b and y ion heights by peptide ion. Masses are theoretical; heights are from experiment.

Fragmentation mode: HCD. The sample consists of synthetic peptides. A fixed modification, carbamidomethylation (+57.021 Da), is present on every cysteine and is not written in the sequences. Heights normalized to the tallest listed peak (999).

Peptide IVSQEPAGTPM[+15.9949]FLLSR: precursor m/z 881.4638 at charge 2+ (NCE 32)
* 175.119 -> 51 <y1>
* 213.160 -> 319 <b2>
* 262.151 -> 109 <y2>
* 300.192 -> 53 <b3>
* 375.235 -> 102 <y3>
* 428.250 -> 72 <b4>
* 488.319 -> 51 <y4>
* 490.765 -> 7 <y8++>
* 557.293 -> 158 <b5>
* 603.321 -> 231 <y11++>
* 635.388 -> 48 <y5>
* 654.346 -> 8 <b6>
* 667.842 -> 7 <y12++>
* 725.383 -> 12 <b7>
* 782.404 -> 20 <b8>
* 782.423 -> 20 <y6>
* 879.476 -> 336 <y7>
* 883.452 -> 14 <b9>
* 980.505 -> 54 <b10>
* 980.523 -> 54 <y8>
* 1037.545 -> 166 <y9>
* 1108.582 -> 86 <y10>
* 1205.635 -> 999 <y11>
* 1334.677 -> 114 <y12>
* 1462.736 -> 11 <y13>
* 1549.768 -> 47 <y14>
* 1648.836 -> 4 <y15>

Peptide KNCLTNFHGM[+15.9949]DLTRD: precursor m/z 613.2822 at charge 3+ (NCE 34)
* 134.045 -> 136 <y1>
* 243.145 -> 207 <b2>
* 290.146 -> 145 <y2>
* 391.194 -> 227 <y3>
* 403.176 -> 96 <b3>
* 439.713 -> 48 <b7++>
* 480.714 -> 462 <y8++>
* 504.278 -> 714 <y4>
* 508.243 -> 150 <b8++>
* 516.260 -> 52 <b4>
* 536.753 -> 126 <b9++>
* 554.248 -> 175 <y9++>
* 610.271 -> 28 <b10++>
* 611.269 -> 140 <y10++>
* 617.308 -> 59 <b5>
* 619.305 -> 313 <y5>
* 661.793 -> 298 <y11++>
* 667.784 -> 78 <b11++>
* 718.335 -> 144 <y12++>
* 724.326 -> 40 <b12++>
* 731.350 -> 164 <b6>
* 766.340 -> 417 <y6>
* 798.351 -> 221 <y13++>
* 823.361 -> 999 <y7>
* 855.372 -> 250 <y14++>
* 878.419 -> 247 <b7>
* 960.420 -> 219 <y8>
* 1107.489 -> 88 <y9>
* 1221.532 -> 38 <y10>
* 1322.579 -> 41 <y11>

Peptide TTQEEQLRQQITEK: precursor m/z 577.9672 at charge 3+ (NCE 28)
* 147.113 -> 38 <y1>
* 203.103 -> 203 <b2>
* 377.203 -> 15 <y3>
* 451.756 -> 63 <y7++>
* 508.298 -> 54 <y8++>
* 636.849 -> 146 <y10++>
* 701.370 -> 522 <y11++>
* 765.400 -> 999 <y12++>
* 815.923 -> 155 <y13++>